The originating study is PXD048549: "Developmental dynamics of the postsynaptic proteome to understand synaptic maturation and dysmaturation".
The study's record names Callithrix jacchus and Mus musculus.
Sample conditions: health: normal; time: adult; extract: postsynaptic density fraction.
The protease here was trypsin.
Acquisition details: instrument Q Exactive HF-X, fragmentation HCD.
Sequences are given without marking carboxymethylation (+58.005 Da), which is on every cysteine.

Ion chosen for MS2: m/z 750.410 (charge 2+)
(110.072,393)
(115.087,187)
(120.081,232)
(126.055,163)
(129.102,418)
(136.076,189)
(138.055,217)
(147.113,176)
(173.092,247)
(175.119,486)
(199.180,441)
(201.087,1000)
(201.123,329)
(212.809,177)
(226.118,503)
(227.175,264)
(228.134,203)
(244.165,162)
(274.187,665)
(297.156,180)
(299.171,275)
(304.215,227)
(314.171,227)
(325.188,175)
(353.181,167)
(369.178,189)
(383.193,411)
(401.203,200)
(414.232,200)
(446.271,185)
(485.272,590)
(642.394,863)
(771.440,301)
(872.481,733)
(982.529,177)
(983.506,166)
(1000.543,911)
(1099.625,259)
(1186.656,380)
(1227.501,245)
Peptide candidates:
1. AEISVQTEPVGTIR (prob. 0.99)
PTMs: none
Chemical formula: C64H110N18O23
Calculated mass: 1498.7991 Da
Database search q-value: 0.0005
Source protein: Protein piccolo (PCLO, F7GR19)
Species: Callithrix jacchus
Neutral mass: 1498.805 Da
Termini: one end was not made by the enzyme
Residues the ladder does not order: A1-E2, P9-V10, G11-I13
Identified fragments:
173.09	a2
175.12	y1
201.09	b2
201.12	internal IS
228.13	internal VQ
314.17	b3
383.19	b4-H2O
401.20	b4
446.27	y4
642.39	y6
771.44	y7
872.48	y8
982.53	y9-H2O
1000.54	y9